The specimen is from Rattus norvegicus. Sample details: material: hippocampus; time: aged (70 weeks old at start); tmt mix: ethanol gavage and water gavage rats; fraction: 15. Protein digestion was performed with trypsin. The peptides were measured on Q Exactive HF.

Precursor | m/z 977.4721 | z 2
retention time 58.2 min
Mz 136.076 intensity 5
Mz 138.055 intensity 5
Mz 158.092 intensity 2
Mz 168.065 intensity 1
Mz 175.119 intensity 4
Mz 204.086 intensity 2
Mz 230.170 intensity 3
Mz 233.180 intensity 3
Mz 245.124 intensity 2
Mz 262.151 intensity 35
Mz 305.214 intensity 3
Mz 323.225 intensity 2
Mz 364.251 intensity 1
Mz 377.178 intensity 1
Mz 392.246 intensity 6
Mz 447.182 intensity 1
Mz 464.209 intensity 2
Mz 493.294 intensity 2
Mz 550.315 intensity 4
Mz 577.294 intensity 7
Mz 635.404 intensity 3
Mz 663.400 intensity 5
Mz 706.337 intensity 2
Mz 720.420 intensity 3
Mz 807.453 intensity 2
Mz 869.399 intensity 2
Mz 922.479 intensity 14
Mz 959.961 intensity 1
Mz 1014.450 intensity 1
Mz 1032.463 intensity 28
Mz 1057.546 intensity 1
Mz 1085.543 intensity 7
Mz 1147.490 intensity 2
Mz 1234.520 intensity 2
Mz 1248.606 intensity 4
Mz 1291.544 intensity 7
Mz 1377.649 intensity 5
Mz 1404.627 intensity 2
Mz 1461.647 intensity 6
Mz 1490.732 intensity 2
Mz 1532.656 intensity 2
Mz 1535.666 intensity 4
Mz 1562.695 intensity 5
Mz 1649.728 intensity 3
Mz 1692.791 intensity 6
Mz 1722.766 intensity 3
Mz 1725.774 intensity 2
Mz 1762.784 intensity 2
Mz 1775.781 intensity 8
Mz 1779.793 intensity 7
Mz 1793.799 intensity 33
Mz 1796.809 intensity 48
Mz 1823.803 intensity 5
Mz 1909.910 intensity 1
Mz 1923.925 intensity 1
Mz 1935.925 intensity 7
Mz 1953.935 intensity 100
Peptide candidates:
1) [TMTpro]-STGLGSDYYELSDSR (prob. 99%)
Modifications: a TMTpro tag on the N-terminus; Molecular formula: C77[13C]7H129N19[15N]2O32; Theoretical neutral mass: 1952.9288 Da; Backbone bonds with an ion: 14 of 14; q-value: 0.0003; Protein: Microtubule-associated protein 2 (Map2, P15146); Residues: 585-599; Neutral mass: 1952.930 Da
Peak labels: p (1953.935); y2 (262.151); y8 (1032.463); b7 (922.479); b8 (1085.543); y11 (1291.544); y5 (577.294); b13 (1692.791); y13 (1461.647); b1 (392.246); b10 (1377.649); y14 (1562.695); b4 (663.400); immonium Y (136.076); y1 (175.119); b3 (550.315); b9 (1248.606); tag ion (305.214); b5 (720.420); a4 (635.404); b2 (493.294); y7 (869.399); y12 (1404.627); y9 (1147.490); b6 (807.453); y10 (1234.520); y2-NH3 (245.124); y4 (464.209); b11 (1490.732); y6 (706.337); y1-NH3 (158.092); a1 (364.251); y8-H2O (1014.450); a8 (1057.546); y3 (377.178); y4-NH3 (447.182)